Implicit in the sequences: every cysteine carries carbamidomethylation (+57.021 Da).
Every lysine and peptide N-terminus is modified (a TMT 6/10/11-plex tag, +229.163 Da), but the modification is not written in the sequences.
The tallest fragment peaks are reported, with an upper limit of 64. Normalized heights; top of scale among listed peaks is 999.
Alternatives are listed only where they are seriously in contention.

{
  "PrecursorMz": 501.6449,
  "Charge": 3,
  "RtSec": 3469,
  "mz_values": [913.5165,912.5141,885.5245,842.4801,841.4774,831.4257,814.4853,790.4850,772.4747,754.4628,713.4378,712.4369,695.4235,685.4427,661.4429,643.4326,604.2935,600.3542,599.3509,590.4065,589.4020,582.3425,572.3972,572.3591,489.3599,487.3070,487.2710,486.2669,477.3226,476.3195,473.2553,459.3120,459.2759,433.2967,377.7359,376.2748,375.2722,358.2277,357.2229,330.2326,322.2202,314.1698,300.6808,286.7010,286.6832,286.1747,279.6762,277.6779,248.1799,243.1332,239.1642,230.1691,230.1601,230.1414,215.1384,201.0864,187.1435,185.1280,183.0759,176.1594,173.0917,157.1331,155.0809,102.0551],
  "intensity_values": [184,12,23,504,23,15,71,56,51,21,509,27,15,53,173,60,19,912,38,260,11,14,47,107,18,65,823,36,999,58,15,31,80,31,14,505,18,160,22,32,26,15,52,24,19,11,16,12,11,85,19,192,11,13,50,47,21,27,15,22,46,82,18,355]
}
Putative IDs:
1. QELLEALTK	confident
Mods: only the fixed ones; Calculated mass: 1501.9121 Da; Precursor error: +0.5 ppm; Share of listed intensity explained: 92%; Bonds covered: 8 of 8; Protein's organism: Homo sapiens; Observed mass: 1501.913 Da; Order taken from the database: none
What each peak is:
- 102.06: imm(E)
- 157.13: int. AL-CO
- 173.09: int. EA-CO
- 183.08: int. EA-H2O
- 185.13: int. AL
- 187.14: int. LT-CO
- 201.09: int. EA
- 215.14: int. LT
- 230.16: y2-H2O 2+
- 230.17: whole tag
- 239.16: y2 2+
- 243.13: int. EL
- 286.17: int. ALT
- 286.70: y3-H2O 2+
- 314.17: int. LEA
- 322.22: y4-H2O 2+
- 330.23: a1
- 358.23: b1
- 376.27: y1
- 459.28: a2
- 459.31: y2-H2O
- 477.32: y2
- 487.27: b2
- 572.36: a3
- 572.40: y3-H2O
- 582.34: b3-H2O
- 590.41: y3
- 600.35: b3
- 643.43: y4-H2O
- 661.44: y4
- 685.44: a4
- 695.42: b4-H2O
- 713.44: b4
- 772.47: y5-H2O
- 790.49: y5
- 814.49: a5
- 842.48: b5
- 885.52: a6
- 913.52: b6

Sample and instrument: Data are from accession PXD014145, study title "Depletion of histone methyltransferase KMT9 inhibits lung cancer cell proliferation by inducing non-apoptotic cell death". The sample analysed here came from Homo sapiens. Recorded for this sample: strain: A549; material: cells; time: 3 days after transfection; medium: DMEM with 10% fetal calf serum; mixed conditions: siControl and siKMT9alpha knock-down, 4 replicates each. Enzyme used for proteolysis: trypsin. Instrument: Q Exactive; fragmentation: HCD.